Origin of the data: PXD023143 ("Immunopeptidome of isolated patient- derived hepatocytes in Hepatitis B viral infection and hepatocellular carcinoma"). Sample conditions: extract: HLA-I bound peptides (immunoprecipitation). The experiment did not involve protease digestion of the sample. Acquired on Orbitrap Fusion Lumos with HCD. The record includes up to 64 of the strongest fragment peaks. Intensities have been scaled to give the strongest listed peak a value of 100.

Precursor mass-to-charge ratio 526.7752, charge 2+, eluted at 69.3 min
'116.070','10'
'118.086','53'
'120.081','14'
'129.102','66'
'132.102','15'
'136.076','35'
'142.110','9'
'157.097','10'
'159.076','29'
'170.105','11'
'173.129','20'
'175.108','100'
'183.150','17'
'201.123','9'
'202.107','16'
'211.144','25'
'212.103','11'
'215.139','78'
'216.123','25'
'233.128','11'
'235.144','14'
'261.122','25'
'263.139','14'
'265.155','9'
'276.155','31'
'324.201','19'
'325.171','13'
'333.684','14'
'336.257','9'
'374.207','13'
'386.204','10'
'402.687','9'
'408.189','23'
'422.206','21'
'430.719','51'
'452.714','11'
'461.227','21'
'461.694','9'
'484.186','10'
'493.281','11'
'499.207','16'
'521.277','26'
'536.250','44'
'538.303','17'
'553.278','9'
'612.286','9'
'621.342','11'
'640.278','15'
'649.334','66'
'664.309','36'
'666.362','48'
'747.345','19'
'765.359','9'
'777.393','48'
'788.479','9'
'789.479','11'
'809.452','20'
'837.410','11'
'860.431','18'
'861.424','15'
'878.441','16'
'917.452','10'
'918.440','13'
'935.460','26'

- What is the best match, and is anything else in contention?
  IPYFQQTGV
Assignment confidence: high, 98%
Lower-ranked matches: none found

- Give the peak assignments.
  118.086  y1
120.081  immonium F
136.076  immonium Y
157.097  y2-H2O
175.108  y2
183.150  a2
211.144  b2
276.155  y3
374.207  b3
386.204  y4-H2O
408.189  PYF internal
493.281  a4
521.277  b4
536.250  PYFQ internal
621.342  a5
649.334  b5
664.309  PYFQQ internal
765.359  PYFQQT internal
777.393  b6
860.431  b7-H2O
878.441  b7
917.452  b8-H2O
918.440  b8-NH3
935.460  b8

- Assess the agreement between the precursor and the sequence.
  Calculated m/z: 526.7742; error: +1.9 ppm.